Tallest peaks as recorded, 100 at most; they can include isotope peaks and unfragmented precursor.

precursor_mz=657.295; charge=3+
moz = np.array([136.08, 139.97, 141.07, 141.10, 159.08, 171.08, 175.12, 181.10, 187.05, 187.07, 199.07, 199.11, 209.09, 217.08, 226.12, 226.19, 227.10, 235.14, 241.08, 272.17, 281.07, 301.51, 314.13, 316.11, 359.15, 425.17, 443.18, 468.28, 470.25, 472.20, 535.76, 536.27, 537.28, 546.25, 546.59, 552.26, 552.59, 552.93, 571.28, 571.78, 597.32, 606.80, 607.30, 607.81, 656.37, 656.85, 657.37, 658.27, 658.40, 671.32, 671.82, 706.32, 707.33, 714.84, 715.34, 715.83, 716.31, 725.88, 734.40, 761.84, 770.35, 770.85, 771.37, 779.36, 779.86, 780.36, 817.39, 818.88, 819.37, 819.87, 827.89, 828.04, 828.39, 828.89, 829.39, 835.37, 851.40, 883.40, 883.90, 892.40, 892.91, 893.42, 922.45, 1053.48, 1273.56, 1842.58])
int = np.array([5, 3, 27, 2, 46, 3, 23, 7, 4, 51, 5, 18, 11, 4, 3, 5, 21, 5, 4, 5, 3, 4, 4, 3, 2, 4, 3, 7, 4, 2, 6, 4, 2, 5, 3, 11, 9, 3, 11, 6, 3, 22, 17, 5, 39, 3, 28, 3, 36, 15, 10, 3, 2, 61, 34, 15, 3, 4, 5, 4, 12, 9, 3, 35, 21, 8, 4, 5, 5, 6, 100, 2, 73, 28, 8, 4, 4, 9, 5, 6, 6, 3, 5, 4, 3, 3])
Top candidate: GEEPESEAAMAAAEEHRR - 0.99
Modifications: none
Molecular formula: C78H124N26O32S
Calculated monoisotopic mass: 1968.8596 Da
Cleavages seen: 11 of 17
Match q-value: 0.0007
Precursor neutral mass: 1968.863 Da
Fragment annotation: [(159.08, "a2"), (175.12, "y1"), (187.07, "b2"), (199.07, "int(ES-H2O)"), (199.11, "int(EP-CO)"), (209.09, "int(EP-H2O)"), (217.08, "int(ES)"), (227.10, "int(EP)"), (314.13, "int(PES)"), (316.11, "b3"), (359.15, "int(SEAA)"), (443.18, "int(EPES)"), (468.28, "y3"), (535.76, "y9^2"), (536.27, "y9^2 isotope"), (552.26, "y15^3"), (552.59, "y15^3 isotope"), (552.93, "y15^3 2nd isotope"), (571.28, "y10^2"), (571.78, "y10^2 isotope"), (597.32, "y4"), (606.80, "y11^2"), (607.30, "y11^2 isotope"), (607.81, "y11^2 2nd isotope"), (671.32, "y12^2"), (671.82, "y12^2 isotope"), (706.32, "y13-NH3^2"), (714.84, "y13^2"), (715.34, "y13^2 isotope"), (715.83, "y13^2 2nd isotope"), (770.35, "y14-H2O^2"), (770.85, "y14-H2O^2 isotope"), (779.36, "y14^2"), (779.86, "y14^2 isotope"), (780.36, "y14^2 2nd isotope"), (818.88, "y15-H2O^2"), (819.37, "y15-NH3^2"), (819.87, "y15-NH3^2 isotope"), (827.89, "y15^2"), (828.39, "y15^2 isotope"), (828.89, "y15^2 2nd isotope"), (829.39, "y15^2 3rd isotope"), (883.40, "y16-H2O^2"), (883.90, "y16-H2O^2 isotope"), (922.45, "y8-NH3")]

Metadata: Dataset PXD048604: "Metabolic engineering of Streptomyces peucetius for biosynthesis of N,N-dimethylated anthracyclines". Source species: Streptomyces peucetius subsp. caesius. Proteolytic enzyme: trypsin. These are HCD spectra acquired on Q Exactive HF.